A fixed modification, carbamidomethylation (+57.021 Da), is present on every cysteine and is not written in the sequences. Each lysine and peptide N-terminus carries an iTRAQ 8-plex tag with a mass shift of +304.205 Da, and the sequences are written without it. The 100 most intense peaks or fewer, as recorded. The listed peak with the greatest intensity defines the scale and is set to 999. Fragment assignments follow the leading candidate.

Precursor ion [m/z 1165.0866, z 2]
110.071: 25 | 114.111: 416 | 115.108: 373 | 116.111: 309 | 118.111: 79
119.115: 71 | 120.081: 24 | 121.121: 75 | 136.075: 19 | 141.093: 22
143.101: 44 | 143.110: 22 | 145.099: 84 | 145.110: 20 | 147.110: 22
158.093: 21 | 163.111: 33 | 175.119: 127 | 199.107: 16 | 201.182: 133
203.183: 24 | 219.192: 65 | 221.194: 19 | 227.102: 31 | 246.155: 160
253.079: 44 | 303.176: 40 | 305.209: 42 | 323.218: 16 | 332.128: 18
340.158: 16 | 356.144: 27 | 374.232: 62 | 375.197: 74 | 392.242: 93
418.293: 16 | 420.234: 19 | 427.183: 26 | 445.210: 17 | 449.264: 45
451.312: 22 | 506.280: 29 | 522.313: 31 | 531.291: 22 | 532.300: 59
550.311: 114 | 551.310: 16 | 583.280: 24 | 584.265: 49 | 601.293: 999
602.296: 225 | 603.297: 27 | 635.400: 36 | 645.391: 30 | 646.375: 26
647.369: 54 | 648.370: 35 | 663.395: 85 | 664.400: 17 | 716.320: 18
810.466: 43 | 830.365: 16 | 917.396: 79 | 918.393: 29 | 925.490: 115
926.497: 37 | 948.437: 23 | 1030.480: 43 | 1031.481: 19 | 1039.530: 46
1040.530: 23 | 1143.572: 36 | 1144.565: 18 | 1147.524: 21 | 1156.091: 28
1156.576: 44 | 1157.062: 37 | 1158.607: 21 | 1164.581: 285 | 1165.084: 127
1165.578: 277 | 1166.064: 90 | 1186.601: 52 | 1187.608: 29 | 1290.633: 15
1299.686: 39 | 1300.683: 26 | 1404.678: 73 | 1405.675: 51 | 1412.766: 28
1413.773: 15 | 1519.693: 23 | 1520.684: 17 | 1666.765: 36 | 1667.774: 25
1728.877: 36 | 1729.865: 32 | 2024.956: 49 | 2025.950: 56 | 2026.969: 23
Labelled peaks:
175.119 → y1
246.155 → y2
375.197 → y3
601.293 → y5
716.320 → y6
830.365 → y7
917.396 → y8
1030.480 → y9
1143.572 → y10
1290.633 → y11
1404.678 → y12
1519.693 → y13
1666.765 → y14
392.242 → b1
449.264 → b2
550.311 → b3
663.395 → b4
810.466 → b5
925.490 → b6
1039.530 → b7
1186.601 → b8
1299.686 → b9
1412.766 → b10
1728.877 → b13
158.093 → y1-NH3
583.280 → y5-H2O
584.265 → y5-NH3
532.300 → b3-H2O
645.391 → b4-H2O
522.313 → a3
635.400 → a4
1158.607 → a8
1156.091 → parent-H2O++
1156.576 → parent-NH3++
1165.084 → parent++
199.107 → internal PE-CO
227.102 → internal PE
356.144 → internal PEE
427.183 → internal PEEA
114.111 → reporter ion
115.108 → reporter ion
116.111 → reporter ion
118.111 → reporter ion
119.115 → reporter ion
121.121 → reporter ion
551.310 → b3 isotope
602.296 → y5 isotope
603.297 → y5 2nd isotope
664.400 → b4 isotope
918.393 → y8 isotope
926.497 → b6 isotope
1031.481 → y9 isotope
1040.530 → b7 isotope
1165.578 → parent++ isotope
1187.608 → b8 isotope
1300.683 → b9 isotope
1405.675 → y12 isotope
1413.773 → b10 isotope
1520.684 → y13 isotope
1667.774 → y14 isotope
Ranked matches: {"SGTIFDNFLISNDPEEAR": "very high, 99%"}
Molecular formula: C95[13C]7H157N26[15N]O35; Theoretical neutral mass: 2328.1541 Da; Precursor error: +2.0 ppm; Intensity explained: 75%; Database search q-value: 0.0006

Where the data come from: Sampled organism(s): Penaeus vannamei. Experimental condition: material: hepatopancreas; treatment: white spot syndrome virus infection; time: 12 h post infection. Proteins were proteolysed with trypsin. Measurements were performed with Q Exactive HF as the instrument.